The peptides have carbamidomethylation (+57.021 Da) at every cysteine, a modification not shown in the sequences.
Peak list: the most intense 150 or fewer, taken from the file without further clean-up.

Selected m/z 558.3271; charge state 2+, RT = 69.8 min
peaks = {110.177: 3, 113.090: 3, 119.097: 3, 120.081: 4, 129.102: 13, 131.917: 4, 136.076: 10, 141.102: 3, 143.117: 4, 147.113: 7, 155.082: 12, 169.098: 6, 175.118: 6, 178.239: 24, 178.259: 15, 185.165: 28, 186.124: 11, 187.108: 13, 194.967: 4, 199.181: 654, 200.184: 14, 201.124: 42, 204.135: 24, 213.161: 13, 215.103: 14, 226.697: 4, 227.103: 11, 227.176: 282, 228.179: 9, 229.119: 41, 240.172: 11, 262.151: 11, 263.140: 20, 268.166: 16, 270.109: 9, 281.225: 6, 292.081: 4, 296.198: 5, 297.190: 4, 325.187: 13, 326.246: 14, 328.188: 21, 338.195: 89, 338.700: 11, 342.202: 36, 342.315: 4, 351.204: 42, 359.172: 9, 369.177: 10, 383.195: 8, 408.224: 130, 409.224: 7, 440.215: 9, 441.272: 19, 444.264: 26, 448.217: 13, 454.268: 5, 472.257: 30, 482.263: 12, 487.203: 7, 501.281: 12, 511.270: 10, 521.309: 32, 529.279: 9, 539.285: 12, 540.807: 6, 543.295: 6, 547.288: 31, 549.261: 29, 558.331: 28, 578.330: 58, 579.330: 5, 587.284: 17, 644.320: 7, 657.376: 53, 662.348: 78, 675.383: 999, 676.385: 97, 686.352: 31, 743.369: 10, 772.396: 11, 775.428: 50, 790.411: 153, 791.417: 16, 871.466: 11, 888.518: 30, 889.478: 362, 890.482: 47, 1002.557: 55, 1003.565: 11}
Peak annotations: 675.383 [y(7)], 199.181 [a(2)], 889.478 [y(9)], 227.176 [b(2)], 790.411 [y(8)], 408.224 [y(4)], 676.385 [y(7) 13C], 338.195 [y(7)^2], 578.330 [y(6)], 1002.557 [y(10)], 890.482 [y(9) 13C], 351.204 [y(3)], 521.309 [y(5)], 472.257 [int. PGIGF], 185.165 [int. IV-CO], 558.331 [prec^2], 204.135 [y(2)], 328.188 [int. IVD], 441.272 [b(4)], 268.166 [int. PGI], 791.417 [y(8) 13C], 326.246 [b(3)], 215.103 [int. VD], 200.184 [a(2) 13C], 129.102 [y(1)-H2O], 325.187 [int. PGIG], 187.108 [y(2)-NH3], 213.161 [int. IV], 155.082 [int. PG], 772.396 [y(8)-H2O], 186.124 [y(2)-H2O], 871.466 [y(9)-H2O], 1003.565 [y(10) 13C], 338.700 [y(7)^2 13C], 369.177 [int. VDPG], 228.179 [b(2) 13C], 270.109 [int. DPG], 529.279 [int. PGIGFG], 383.195 [int. DPGI], 147.113 [y(1)], 409.224 [y(4) 13C], 579.330 [y(6) 13C], 120.081 [F immonium]
Sequences that fit:
  IIVDPGIGFGK, firm, 99%
Monoisotopic mass: 1114.6386 Da | Explained intensity: 82% | Residues the ladder does not order: none
Another precursor seems to contribute: DILILTGESR [z=2] - 175.118 [y(1)], 229.119 [b(2)], 262.151 [y(2)], 342.202 [b(3)], 448.217 [y(4)], 549.261 [y(5)], 662.348 [y(6)], 775.428 [y(7)], 888.518 [y(8)]

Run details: The analysed material came from Moorella thermoacetica ATCC 39073. Conditions of this sample: strain: ATCC 39073. Cleavage enzyme: trypsin. Fragmentation by HCD; spectra measured on Orbitrap Fusion Lumos.